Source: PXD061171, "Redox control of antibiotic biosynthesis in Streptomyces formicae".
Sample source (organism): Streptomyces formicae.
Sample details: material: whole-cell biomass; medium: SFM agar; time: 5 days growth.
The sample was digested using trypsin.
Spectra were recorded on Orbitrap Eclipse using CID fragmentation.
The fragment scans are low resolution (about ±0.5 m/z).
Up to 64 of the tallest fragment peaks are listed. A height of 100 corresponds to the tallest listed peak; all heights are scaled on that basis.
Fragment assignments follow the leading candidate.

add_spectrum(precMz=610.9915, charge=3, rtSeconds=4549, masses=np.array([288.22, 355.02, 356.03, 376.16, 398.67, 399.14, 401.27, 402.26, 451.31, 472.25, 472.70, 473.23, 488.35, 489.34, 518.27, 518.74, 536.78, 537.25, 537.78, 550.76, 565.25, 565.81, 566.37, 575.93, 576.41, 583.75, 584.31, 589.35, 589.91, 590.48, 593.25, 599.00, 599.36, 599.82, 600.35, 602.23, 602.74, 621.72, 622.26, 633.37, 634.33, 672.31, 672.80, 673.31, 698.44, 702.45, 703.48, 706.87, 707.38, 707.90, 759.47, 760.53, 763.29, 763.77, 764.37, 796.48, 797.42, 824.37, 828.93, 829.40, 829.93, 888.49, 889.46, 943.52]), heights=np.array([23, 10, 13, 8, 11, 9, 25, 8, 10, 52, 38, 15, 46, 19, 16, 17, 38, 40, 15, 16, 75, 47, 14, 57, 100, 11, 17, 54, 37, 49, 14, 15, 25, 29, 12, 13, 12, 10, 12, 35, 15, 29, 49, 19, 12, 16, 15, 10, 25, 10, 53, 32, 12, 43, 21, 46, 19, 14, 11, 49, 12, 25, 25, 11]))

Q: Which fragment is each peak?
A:
* 288.22 = y2
* 401.27 = y3
* 488.35 = y4
* 589.35 = y5
* 702.45 = y6
* 759.47 = y7
* 888.49 = y8
* 518.74 = y9++
* 599.82 = y10++
* 376.16 = b1
* 633.37 = b4
* 796.48 = b5
* 943.52 = b6
* 536.78 = b7++
* 565.25 = b8++
* 622.26 = b9++
* 672.80 = b10++
* 829.40 = b13++
* 706.87 = b11-H2O++
* 402.26 = y3 isotope
* 489.34 = y4 isotope
* 634.33 = b4 isotope
* 760.53 = y7 isotope
* 797.42 = b5 isotope

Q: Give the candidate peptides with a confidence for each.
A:
- (tmtpro)-AAGEYM(ox)EGLTSIIR - very high

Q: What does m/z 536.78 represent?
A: The signal at m/z 536.78 corresponds to b7++, namely the first 7 residues (AAGEYME), charge 2+.

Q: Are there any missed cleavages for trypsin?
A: None present.